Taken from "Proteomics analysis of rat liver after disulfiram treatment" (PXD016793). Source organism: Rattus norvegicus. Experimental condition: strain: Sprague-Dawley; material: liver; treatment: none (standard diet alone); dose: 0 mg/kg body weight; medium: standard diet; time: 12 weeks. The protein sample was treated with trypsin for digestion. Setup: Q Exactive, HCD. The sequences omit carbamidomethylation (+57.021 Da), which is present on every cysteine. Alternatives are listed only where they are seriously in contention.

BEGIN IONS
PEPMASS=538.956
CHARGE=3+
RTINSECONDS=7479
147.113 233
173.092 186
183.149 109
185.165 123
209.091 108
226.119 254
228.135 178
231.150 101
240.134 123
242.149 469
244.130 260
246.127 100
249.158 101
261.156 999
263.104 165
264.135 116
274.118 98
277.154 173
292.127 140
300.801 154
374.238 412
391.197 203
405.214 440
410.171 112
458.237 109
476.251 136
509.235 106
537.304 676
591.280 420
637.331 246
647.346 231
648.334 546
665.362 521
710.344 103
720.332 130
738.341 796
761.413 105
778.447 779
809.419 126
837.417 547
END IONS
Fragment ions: {"y1": 147.113, "y2": 261.156, "y3": 374.238, "y4": 537.304, "y5": 665.362, "y6": 778.447, "b4": 476.251, "b5": 591.280, "b6": 738.341, "b7": 837.417, "y2-NH3": 244.130, "y5-NH3": 648.334, "y6-NH3": 761.413, "b4-H2O": 458.237, "b6-H2O": 720.332, "a2": 173.092, "a7": 809.419, "internal LN": 228.135, "internal LQ": 242.149, "internal YL-CO": 249.158, "internal FD": 263.104, "internal QY-CO": 264.135, "internal YL": 277.154, "internal QY": 292.127, "internal KFD": 391.197, "internal EKF": 405.214, "internal FDF": 410.171}
Peptide candidates:
  AEKFDFVLQYLNK [near certain, 99%]
PTMs: none | Molecular formula: C77H115N17O21 | Theoretical neutral mass: 1613.8453 Da | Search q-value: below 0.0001 | Order not shown by the fragments: A1-F4